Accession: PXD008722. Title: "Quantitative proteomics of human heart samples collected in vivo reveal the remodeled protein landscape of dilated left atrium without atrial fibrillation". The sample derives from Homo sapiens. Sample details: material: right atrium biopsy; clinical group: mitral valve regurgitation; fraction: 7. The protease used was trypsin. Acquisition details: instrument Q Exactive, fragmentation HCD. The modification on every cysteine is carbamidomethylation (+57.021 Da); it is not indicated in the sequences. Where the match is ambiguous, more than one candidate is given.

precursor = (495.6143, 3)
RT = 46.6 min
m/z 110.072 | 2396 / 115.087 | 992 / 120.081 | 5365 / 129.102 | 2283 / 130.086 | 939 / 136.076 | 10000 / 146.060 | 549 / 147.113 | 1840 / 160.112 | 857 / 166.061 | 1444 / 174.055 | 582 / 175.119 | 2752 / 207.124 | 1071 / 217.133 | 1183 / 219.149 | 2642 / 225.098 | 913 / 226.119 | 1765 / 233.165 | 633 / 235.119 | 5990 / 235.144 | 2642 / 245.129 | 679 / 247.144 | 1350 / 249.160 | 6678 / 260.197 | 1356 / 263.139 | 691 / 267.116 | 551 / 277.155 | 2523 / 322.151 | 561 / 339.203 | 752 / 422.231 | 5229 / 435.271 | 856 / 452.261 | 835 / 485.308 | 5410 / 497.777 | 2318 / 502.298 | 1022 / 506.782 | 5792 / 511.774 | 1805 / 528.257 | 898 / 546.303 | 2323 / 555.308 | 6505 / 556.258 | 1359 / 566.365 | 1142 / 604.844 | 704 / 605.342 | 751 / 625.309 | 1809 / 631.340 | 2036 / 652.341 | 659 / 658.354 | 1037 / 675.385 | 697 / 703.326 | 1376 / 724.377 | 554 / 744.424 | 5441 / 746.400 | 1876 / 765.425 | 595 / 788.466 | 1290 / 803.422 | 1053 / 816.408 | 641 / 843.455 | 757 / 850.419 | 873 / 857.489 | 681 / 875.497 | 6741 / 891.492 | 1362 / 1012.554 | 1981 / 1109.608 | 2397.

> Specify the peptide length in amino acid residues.
Residue count: 12.

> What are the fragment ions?
m/z 136.076: Imm-Y
m/z 875.497: y7
m/z 249.160: a2
m/z 555.308: y9^2
m/z 235.119: internal PH
m/z 506.782: y8^2
m/z 485.308: y4
m/z 235.144: internal YV-CO
m/z 277.155: b2
m/z 1109.608: y9
m/z 110.072: Imm-H
m/z 546.303: y9-H2O^2
m/z 497.777: y8-H2O^2
m/z 129.102: y1-H2O
m/z 1012.554: y8
m/z 147.113: y1
m/z 625.309: internal PHSLW[Trp->Kynurenin]
m/z 226.119: internal PQ
m/z 260.197: y2
m/z 788.466: y6
m/z 207.124: internal PH-CO
m/z 658.354: y5-NH3
m/z 130.086: y1-NH3
m/z 225.098: internal HS
m/z 528.257: internal HSLW[Trp->Kynurenin]
m/z 339.203: internal PQI
m/z 605.342: y10^2 isotope
m/z 604.844: y10^2
m/z 675.385: y5
m/z 263.139: internal YV
m/z 857.489: y7-H2O
m/z 322.151: internal PHS

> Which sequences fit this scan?
LYVPHSLW[Trp->Kynurenin]PQIK (confidence 0.90)

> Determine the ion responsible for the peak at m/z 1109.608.
You are looking at y9 at m/z 1109.608, which corresponds to the last 9 residues (PHSLWPQIK), charge 1+.